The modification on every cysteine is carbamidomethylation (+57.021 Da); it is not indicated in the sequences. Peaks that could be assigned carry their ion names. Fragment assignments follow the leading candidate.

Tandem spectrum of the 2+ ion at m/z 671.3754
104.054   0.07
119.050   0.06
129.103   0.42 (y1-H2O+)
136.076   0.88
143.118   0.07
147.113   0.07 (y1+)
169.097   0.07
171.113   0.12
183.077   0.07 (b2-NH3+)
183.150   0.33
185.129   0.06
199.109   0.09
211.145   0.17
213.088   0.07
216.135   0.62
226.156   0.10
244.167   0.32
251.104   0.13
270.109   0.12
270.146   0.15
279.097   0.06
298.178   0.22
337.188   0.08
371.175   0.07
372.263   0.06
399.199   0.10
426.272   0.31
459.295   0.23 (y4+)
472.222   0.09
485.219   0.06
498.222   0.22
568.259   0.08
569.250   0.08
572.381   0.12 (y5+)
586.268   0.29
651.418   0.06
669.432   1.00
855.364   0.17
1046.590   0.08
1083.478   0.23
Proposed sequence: AQGEAEAILAIQK
Confidence: high, 90%
Modified residues: none | Elemental formula: C58H100N16O20 | Intensity explained: 12% | Bond coverage: 3 of 12 | From protein: Protein QmcA (HMPREF9195_01783, A0AA87TEC0) | Location: 221-233 | Precursor neutral mass: 1340.736 Da
Apparently also in the isolation window: TPAMANPDGIDYVPISKPK/3 at m/z 672.02, with 199.109 [b2+]; 244.167 [y2+]; 270.146 [b3+]; 372.263 [y3+]; 472.222 [b5+]; 586.268 [b6+]; 669.432 [y6+]; 855.364 [b9+]; 1046.590 [y9+]; 1083.478 [b11+]

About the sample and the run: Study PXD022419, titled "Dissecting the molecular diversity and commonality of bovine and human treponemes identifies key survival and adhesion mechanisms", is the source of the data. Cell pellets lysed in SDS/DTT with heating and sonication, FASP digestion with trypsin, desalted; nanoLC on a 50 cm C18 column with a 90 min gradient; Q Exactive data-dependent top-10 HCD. Sample conditions: organism: Treponema sp. T19; material: cell pellet. Cleavage enzyme: trypsin. The spectra were recorded on Q Exactive.